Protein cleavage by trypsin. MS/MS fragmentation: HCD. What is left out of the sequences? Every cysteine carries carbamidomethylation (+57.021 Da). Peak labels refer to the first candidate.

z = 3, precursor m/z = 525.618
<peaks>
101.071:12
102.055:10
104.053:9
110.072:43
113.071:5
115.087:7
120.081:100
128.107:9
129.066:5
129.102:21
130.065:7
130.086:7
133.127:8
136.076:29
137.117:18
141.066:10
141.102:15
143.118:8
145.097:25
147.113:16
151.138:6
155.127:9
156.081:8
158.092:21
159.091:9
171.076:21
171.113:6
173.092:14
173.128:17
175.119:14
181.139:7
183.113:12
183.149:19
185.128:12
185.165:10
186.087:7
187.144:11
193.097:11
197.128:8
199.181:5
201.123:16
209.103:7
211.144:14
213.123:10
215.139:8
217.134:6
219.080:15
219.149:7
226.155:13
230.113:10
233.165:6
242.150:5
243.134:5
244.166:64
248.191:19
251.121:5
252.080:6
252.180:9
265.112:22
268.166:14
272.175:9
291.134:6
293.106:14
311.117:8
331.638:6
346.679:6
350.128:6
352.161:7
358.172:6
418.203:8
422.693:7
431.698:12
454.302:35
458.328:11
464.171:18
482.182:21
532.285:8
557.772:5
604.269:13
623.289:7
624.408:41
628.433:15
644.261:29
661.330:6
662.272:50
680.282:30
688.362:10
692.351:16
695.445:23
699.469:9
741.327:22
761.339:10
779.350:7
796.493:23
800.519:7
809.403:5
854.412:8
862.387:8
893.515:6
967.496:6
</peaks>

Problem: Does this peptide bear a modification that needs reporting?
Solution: Yes, it has acetylation on the N-terminus.

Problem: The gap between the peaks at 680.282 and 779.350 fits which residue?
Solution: The residue mass of valine (V) is 99.068, which matches the gap of 99.068.

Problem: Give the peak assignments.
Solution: {"244.166": "y2+", "662.272": "b7-H2O+", "110.072": "immonium H", "624.408": "y6+", "454.302": "y4+", "680.282": "b7+", "695.445": "y7+", "796.493": "y8+", "129.102": "y1-H2O+", "482.182": "b5+", "464.171": "b5-H2O+", "147.113": "y1+", "293.106": "b2-H2O+", "268.166": "internal GLP", "226.155": "y2-H2O+", "431.698": "b9-H2O++", "761.339": "b8-H2O+", "230.113": "internal TAG", "104.053": "immonium M", "862.387": "b9-H2O+", "311.117": "b2+", "130.086": "y1-NH3+", "779.350": "b8+", "331.638": "b7-H2O++", "350.128": "b3-H2O+", "242.150": "internal AGL"}

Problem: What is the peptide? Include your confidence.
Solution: [Acetyl]-MHGGGPTVTAGLPLPK
Reliability: 99%